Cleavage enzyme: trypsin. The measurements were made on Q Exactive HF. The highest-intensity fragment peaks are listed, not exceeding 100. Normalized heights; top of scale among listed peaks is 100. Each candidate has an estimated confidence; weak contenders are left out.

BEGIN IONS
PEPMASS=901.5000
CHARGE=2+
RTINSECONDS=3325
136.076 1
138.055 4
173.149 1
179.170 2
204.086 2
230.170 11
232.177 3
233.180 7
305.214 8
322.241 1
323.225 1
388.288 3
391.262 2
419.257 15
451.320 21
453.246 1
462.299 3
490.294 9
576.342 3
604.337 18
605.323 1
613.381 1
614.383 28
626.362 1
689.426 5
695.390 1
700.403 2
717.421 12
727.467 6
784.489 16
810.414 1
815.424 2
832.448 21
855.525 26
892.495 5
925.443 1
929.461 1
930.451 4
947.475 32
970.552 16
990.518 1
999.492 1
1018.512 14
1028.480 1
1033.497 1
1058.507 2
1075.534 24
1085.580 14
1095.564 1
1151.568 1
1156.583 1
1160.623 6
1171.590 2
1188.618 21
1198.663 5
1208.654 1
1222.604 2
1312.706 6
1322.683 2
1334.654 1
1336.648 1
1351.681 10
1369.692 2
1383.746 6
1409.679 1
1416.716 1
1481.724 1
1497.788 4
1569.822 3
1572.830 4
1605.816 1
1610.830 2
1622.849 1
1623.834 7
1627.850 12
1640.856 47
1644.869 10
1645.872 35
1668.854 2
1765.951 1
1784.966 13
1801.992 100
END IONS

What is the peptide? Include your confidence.
[TMTpro]-NANIDDAGIYK[TMTpro], probability 99%

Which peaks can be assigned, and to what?
451.32 → y1
614.38 → y2
727.47 → y3
784.49 → y4
855.53 → y5
970.55 → y6
1085.58 → y7
1198.66 → y8
1312.71 → y9
1383.75 → y10
419.26 → b1
490.29 → b2
604.34 → b3
717.42 → b4
832.45 → b5
947.48 → b6
1018.51 → b7
1075.53 → b8
1188.62 → b9
1351.68 → b10
815.42 → b5-NH3
929.46 → b6-H2O
930.45 → b6-NH3
1058.51 → b8-NH3
1171.59 → b9-NH3
1334.65 → b10-NH3
391.26 → a1
462.30 → a2
576.34 → a3
689.43 → a4
990.52 → a7
1160.62 → a9
892.50 → precursor-H2O²⁺
1801.99 → precursor
136.08 → imm Y
305.21 → whole tag

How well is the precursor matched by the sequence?
theoretical_mz=901.5006; error=-0.7 ppm.

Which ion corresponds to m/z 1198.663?
Ion y8 is the peak at m/z 1198.663: the last 8 residues (IDDAGIYK), charge 1+.

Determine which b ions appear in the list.
b1, b2, b3, b4, b5, b6, b7, b8, b9 and b10.

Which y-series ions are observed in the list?
y1, y2, y3, y4, y5, y6, y7, y8, y9 and y10.